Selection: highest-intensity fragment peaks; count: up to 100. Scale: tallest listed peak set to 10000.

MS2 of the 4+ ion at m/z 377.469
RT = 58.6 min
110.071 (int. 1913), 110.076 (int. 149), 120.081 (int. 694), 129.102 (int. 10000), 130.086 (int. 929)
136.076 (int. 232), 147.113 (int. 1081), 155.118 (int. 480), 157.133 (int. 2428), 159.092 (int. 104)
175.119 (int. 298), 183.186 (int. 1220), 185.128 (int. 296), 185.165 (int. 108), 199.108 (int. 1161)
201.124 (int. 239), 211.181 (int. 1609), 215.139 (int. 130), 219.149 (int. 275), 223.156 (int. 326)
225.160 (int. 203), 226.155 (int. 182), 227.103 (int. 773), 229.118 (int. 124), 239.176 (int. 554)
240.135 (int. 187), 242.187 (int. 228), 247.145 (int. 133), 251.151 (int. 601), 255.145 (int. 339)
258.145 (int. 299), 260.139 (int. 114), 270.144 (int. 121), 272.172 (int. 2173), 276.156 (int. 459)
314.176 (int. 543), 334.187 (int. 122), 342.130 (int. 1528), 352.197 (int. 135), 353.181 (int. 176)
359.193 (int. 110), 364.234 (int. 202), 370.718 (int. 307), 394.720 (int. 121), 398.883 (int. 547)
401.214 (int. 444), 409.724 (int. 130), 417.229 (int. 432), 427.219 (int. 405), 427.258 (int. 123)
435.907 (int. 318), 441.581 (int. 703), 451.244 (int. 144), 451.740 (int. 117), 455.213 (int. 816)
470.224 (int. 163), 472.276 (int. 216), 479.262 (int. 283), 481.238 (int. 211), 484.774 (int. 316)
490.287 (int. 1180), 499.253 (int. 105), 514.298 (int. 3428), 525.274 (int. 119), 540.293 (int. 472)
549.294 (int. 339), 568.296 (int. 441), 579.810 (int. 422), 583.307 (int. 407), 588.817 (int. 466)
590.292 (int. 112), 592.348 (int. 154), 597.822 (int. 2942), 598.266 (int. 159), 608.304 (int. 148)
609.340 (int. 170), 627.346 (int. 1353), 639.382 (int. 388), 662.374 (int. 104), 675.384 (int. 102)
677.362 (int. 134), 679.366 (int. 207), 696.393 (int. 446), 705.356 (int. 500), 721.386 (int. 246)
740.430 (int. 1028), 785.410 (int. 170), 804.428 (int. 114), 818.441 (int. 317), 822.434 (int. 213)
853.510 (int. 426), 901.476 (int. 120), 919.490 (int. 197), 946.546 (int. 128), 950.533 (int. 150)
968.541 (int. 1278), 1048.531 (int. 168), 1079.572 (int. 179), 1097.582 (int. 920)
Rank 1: AIKPEDILHLTEK (confidence 99%)
Modifications: none
Formula: C68H115N17O21
Precursor neutral mass: 1505.847 Da
Fragment matches:
147.11  y1+
276.16  y2+
490.29  y4+
627.35  y5+
314.18  y5++
740.43  y6+
370.72  y6++
853.51  y7+
427.26  y7++
968.54  y8+
484.77  y8++
1097.58  y9+
549.29  y9++
597.82  y10++
398.88  y10+++
441.58  y11+++
185.13  b2+
129.10  y1-H2O+
130.09  y1-NH3+
258.15  y2-H2O+
359.19  y3-H2O+
472.28  y4-H2O+
609.34  y5-H2O+
950.53  y8-H2O+
1079.57  y9-H2O+
540.29  y9-H2O++
588.82  y10-H2O++
157.13  a2+
334.19  HLT-H2O internal
342.13  PED internal
352.20  HLT internal
364.23  ILH internal
455.21  PEDI internal
470.22  KPED internal
479.26  DILH internal
481.24  HLTE internal
568.30  PEDIL internal
705.36  PEDILH internal
110.07  Imm-H

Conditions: Protein cleavage by trypsin. Acquisition: HCD on Orbitrap Exploris 480.